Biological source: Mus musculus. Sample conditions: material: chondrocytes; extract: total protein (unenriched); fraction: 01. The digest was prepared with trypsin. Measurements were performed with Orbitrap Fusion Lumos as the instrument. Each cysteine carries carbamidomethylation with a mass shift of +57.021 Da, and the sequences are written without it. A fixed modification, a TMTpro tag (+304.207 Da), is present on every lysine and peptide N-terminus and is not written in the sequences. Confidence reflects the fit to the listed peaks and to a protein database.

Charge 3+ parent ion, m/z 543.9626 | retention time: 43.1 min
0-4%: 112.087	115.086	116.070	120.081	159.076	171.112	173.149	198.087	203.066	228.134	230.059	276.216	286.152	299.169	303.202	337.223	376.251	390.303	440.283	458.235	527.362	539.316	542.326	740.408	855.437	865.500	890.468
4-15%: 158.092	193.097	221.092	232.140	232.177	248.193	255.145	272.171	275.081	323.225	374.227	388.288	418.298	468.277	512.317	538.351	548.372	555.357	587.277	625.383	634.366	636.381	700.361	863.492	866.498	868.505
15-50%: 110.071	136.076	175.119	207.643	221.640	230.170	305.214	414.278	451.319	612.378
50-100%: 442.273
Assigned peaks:
ion	m/z
H immonium	110.07
Y immonium	136.08
int(IG)	171.11
int(GY-CO)	193.10
int(DS)	203.07
int(GY)	221.09
b1 2+	221.64
tag ion	305.21
a1	414.28
b1	442.27
y1	451.32
a2	527.36
y2	538.35
b2	555.36
b3	612.38
y3	625.38
y4	740.41
y5	855.44
b5	890.47
Best match: HIGYDDSSK
Probability correct: 99%
Share of listed intensity explained: 57% | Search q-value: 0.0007 | Source protein: S-adenosylmethionine synthase isoform type-2 (Mat2a, Q3THS6) | Protein positions: 89-97 | Species: Mus musculus | Neutral mass: 1628.866 Da